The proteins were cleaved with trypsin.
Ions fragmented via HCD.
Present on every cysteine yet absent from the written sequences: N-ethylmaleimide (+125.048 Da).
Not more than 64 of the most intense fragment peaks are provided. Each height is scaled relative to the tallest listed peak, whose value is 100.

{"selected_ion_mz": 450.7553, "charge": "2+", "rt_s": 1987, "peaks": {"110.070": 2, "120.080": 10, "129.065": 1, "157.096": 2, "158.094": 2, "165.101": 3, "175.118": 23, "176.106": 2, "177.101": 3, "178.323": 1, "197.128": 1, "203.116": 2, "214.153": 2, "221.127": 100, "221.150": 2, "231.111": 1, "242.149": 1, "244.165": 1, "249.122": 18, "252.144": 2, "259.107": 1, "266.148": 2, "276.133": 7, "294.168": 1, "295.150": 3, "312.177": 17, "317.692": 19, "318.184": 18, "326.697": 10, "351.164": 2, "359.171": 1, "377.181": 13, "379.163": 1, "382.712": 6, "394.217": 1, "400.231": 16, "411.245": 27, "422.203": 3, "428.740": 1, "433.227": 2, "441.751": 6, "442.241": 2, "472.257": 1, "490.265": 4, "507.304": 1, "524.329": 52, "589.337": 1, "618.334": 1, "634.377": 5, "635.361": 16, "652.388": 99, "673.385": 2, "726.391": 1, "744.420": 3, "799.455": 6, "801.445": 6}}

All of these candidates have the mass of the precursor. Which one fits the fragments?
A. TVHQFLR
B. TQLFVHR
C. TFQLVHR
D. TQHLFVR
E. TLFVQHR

Choice C, TFQLVHR.

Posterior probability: 0.99
Peak annotations: 221.13 -> a2 | 652.39 -> y5 | 524.33 -> y4 | 411.25 -> y3 | 175.12 -> y1 | 318.18 -> y5-NH3²⁺ | 249.12 -> b2 | 312.18 -> y2 | 635.36 -> y5-NH3 | 400.23 -> y6²⁺ | 377.18 -> b3 | 120.08 -> imm. F | 326.70 -> y5²⁺ | 276.13 -> internal-FQ | 441.75 -> prec-H2O²⁺ | 799.46 -> y6 | 490.27 -> b4 | 295.15 -> y2-NH3 | 442.24 -> prec-NH3²⁺ | 110.07 -> imm. H | 214.15 -> internal-QL-CO | 158.09 -> y1-NH3 | 507.30 -> y4-NH3 | 242.15 -> internal-QL | 359.17 -> b3-H2O | 394.22 -> y3-NH3 | 726.39 -> b6 | 589.34 -> b5 | 231.11 -> b2-H2O | 472.26 -> b4-H2O | 294.17 -> y2-H2O